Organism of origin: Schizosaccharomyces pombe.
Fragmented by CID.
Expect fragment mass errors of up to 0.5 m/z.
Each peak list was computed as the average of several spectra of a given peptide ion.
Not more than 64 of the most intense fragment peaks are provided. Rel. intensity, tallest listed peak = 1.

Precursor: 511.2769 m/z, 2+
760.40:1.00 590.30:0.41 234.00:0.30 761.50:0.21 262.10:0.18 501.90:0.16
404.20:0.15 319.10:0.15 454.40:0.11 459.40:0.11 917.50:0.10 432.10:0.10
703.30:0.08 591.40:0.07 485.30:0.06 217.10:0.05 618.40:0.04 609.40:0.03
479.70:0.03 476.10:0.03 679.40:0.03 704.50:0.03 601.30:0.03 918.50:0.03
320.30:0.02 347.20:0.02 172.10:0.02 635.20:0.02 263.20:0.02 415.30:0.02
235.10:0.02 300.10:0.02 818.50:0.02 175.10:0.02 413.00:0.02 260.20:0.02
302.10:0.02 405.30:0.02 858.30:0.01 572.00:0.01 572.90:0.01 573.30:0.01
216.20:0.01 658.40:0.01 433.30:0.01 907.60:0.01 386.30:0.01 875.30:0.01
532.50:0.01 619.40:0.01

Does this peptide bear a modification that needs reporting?
No, there is none to report.

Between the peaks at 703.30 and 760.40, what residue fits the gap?
Gap: 57.10 | Match: glycine (G) | Residue mass: 57.02

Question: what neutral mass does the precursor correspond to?
In daltons, 1020.539, from (m/z − 1.00728) × 2.

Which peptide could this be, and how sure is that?
1) NFGLWGSLK - 99%

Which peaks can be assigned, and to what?
234.00 a2
260.20 y2
262.10 b2
319.10 b3
347.20 y3
404.20 y4
405.30 y4 isotope
415.30 b4-NH3
432.10 b4
433.30 b4 isotope
454.40 y8 2+
590.30 y5
591.40 y5 isotope
601.30 b5-NH3
618.40 b5
619.40 b5 isotope
703.30 y6
760.40 y7
761.50 y7 isotope

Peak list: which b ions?
b2, b3, b4 and b5.

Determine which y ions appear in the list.
y2, y3, y4, y5, y6, y7 and y8.